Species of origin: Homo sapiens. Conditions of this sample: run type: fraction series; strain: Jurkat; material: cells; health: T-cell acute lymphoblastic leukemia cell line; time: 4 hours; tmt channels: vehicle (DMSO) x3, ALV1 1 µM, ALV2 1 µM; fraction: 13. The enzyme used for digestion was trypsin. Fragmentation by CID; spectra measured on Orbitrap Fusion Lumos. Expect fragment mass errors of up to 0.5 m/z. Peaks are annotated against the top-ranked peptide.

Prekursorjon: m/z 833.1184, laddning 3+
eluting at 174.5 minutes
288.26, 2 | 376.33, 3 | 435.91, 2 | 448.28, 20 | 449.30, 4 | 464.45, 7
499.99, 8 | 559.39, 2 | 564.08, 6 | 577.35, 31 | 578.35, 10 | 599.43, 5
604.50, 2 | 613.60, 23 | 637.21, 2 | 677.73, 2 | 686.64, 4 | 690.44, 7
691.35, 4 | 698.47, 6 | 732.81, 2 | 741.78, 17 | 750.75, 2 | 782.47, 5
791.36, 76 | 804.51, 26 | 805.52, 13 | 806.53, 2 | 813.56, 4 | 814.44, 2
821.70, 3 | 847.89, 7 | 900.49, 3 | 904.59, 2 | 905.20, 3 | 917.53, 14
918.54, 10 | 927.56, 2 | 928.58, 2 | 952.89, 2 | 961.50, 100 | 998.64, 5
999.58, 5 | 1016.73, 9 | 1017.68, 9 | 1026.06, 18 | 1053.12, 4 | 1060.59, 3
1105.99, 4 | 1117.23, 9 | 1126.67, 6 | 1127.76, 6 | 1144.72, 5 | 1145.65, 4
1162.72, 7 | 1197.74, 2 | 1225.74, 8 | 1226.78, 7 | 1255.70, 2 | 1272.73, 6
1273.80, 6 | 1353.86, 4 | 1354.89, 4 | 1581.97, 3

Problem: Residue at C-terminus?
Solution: R, arginine.

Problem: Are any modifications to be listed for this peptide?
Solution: Yes, it has a TMT 6/10/11-plex tag on the N-terminus and carbamidomethylation on C19.

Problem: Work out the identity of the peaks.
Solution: y2+ +LR at 288.26, y3+ +C(cam) at 448.28, y4+ +E at 577.35, y5+ +I at 690.44, y6+ +N at 804.51, y7+ +L at 917.53, y9+ +QV at 1144.72, y10+ +Q at 1272.73, y11++ +V at 686.64, y12++ +Q at 750.75, b4+ at 599.43, b5+ +V at 698.47, b6+ +D at 813.56, b8+ +GG at 927.56, b11+ +AQV at 1225.74, b11++ at 613.60, b12+ +Q at 1353.86, b14++ +QV at 791.36, b17++ +LNI at 961.50, b18++ +E at 1026.06, b9++ or y8-H2O++ at 499.99, b13++ or y12-H2O++ at 741.78, y8+ or b18-H2O++ at 1016.73, y3+ isotope at 449.30, y4+ isotope at 578.35, y5+ isotope at 691.35, y6+ isotope at 805.52, y7+ isotope at 918.54, y9+ isotope at 1145.65, y10+ isotope at 1273.80

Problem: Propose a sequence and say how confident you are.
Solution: (tmt)-VAAQVDGGAQVQQVLNIEC(cam)LR [99%]

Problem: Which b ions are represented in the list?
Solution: b4, b5, b6, b8, b11, b12, b14, b17 and b18.